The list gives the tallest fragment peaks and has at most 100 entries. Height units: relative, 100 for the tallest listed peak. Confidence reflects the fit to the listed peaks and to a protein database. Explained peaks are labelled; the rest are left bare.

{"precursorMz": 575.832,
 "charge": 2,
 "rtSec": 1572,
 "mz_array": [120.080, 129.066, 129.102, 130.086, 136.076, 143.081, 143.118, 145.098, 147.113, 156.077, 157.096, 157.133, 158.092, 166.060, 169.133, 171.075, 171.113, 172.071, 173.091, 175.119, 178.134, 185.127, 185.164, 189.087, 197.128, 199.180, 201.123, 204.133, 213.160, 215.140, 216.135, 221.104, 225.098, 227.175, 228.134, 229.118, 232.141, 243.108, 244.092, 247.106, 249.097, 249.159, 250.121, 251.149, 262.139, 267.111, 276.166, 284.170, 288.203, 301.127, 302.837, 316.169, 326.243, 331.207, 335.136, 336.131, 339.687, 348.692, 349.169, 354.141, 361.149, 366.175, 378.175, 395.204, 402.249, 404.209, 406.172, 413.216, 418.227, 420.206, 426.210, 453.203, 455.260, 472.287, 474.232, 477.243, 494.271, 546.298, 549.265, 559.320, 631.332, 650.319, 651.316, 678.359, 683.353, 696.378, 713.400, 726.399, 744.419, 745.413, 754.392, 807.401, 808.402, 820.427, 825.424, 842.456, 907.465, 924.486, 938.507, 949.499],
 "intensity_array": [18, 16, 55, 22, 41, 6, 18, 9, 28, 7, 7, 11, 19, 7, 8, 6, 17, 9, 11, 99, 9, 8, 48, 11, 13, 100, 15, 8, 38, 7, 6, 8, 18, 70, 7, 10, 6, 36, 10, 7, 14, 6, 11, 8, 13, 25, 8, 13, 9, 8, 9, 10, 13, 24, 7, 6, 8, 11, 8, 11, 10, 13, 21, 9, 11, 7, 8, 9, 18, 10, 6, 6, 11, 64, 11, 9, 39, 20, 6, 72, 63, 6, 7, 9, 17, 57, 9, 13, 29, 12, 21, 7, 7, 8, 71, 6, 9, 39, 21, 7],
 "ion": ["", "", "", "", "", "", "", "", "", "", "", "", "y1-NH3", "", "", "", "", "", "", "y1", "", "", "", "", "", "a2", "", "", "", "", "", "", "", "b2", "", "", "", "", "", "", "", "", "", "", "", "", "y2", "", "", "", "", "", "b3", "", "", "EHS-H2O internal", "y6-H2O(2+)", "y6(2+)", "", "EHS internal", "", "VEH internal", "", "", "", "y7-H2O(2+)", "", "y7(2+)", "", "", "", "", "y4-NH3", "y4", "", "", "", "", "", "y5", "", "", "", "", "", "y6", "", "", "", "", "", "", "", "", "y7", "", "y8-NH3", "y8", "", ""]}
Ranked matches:
1. LLVEHSPVTR: 0.99
Elemental formula: C51H87N15O15; Share of listed intensity explained: 38%; Precursor neutral mass: 1149.649 Da; Stretches of unproven order: P7-V8
Further peaks fit a co-eluting peptide: AGNYIHYGVR (2+, m/z 575.29): b2 129.066, b3 243.108, y3 331.207, b4 406.172, y4 494.271, y5 631.332, y6 744.419

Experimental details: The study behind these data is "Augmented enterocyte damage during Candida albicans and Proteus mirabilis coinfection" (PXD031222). Species listed for the study: Candida albicans and Proteus mirabilis HI4320. Recorded for this sample: strain: HI4320; medium: KBM cell culture medium; treatment: none (unconditioned medium); time: 5 h. Digestion of the proteins employed trypsin. Instrument for these spectra: Q Exactive HF.